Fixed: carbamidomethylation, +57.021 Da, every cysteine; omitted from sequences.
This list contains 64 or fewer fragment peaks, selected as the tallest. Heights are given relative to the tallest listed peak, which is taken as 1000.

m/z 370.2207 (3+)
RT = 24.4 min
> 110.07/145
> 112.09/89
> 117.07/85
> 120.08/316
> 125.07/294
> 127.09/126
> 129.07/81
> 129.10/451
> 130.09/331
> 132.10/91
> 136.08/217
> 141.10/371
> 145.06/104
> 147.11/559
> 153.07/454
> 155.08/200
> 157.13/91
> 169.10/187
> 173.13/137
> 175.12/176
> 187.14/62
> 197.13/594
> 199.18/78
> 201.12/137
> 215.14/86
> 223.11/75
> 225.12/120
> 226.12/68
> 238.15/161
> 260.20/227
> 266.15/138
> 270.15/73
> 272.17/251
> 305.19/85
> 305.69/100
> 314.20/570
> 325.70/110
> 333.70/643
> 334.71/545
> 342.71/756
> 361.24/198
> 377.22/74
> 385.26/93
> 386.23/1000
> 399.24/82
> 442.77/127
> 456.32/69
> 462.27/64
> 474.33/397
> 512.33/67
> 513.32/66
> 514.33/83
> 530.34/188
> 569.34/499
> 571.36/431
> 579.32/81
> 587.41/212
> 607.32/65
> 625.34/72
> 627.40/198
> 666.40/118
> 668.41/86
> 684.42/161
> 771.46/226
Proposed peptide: [-18.0106]-ELLSGPNRLK
How sure: 0.75
Precursor neutral mass: 1107.640 Da
Matched peaks:
112.09: immonium R-17
129.10: y1-18
130.09: y1-17
147.11: y1
197.13: a2
225.12: b2
260.20: y2
305.69: y5-17^2+
314.20: y5^2+
342.71: y6^2+
377.22: y7-18^2+
386.23: y7^2+
442.77: y8^2+
513.32: y4-17
530.34: y4
627.40: y5
684.42: y6
771.46: y7

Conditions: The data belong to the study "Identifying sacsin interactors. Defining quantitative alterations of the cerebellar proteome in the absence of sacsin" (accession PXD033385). The study's record names Homo sapiens and Mus musculus. Recorded for this sample: strain: C57BL/6; material: cerebellum; genotype: wild type; extract: whole tissue lysate (8 M urea); method: Orbitrap Exploris 480. Digest: trypsin. Fragmentation by HCD.